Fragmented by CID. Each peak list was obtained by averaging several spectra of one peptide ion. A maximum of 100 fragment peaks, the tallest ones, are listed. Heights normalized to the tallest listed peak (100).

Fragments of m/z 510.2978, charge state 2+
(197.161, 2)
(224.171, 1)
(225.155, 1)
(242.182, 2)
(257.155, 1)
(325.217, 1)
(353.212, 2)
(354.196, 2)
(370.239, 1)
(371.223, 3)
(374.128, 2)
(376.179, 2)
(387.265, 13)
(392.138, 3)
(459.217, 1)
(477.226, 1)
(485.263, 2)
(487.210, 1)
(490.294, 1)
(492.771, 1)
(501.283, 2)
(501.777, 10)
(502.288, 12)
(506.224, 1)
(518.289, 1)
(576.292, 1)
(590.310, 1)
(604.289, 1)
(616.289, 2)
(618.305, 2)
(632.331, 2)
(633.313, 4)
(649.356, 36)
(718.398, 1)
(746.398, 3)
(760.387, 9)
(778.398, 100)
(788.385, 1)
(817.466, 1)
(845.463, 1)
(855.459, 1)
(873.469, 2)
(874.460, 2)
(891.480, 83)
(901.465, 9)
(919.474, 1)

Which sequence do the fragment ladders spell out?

The neutral mass is 1018.581 Da for the 2+ precursor at m/z 510.2978.

y ladder as read from the C-terminus, with water plus a proton (19.018) as the base:
y 387.265: +368.247 = unidentified residues
y 502.288: +115.023 = D
y 649.356: +147.068 = F
y 778.398: +129.042 = E
y 891.480: +113.082 = L/I
What remains between the final y ion and the whole peptide (MH+)? 128.11 = K

In the b series, reading runs from the N-terminus and begins at a proton (1.007):
b2 242.182: +241.175 = a gap, perhaps K + L/I
b3 371.223: +129.041 = E
b4 518.289: +147.066 = F
b5 633.313: +115.024 = D
b6 746.398: +113.085 = L/I
b7 845.463: +99.065 = V
From: last b ion; to: whole peptide (MH+ - H2O); difference: 156.11 = R

The peptide in the match is KLEFDLVR, at 1018.581 Da by calculation. Note that the steps do not separate L from I.

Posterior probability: 99%
Peak assignments: {"224.171": "b2-H2O", "225.155": "b2-NH3", "242.182": "b2", "257.155": "y2-NH3", "353.212": "b3-H2O", "354.196": "b3-NH3", "370.239": "y3-NH3", "371.223": "b3", "374.128": "int(EFD-H2O)", "376.179": "int(FDL)", "387.265": "y3", "392.138": "int(EFD)", "485.263": "y4-NH3", "490.294": "a4", "501.283": "precursor-H2O++", "501.777": "precursor-NH3++", "502.288": "y4", "518.289": "b4", "616.289": "b5-NH3", "632.331": "y5-NH3", "633.313": "b5", "649.356": "y5", "718.398": "a6", "746.398": "b6", "760.387": "y6-H2O", "778.398": "y6", "817.466": "a7", "845.463": "b7", "873.469": "y7-H2O", "874.460": "y7-NH3", "891.480": "y7"}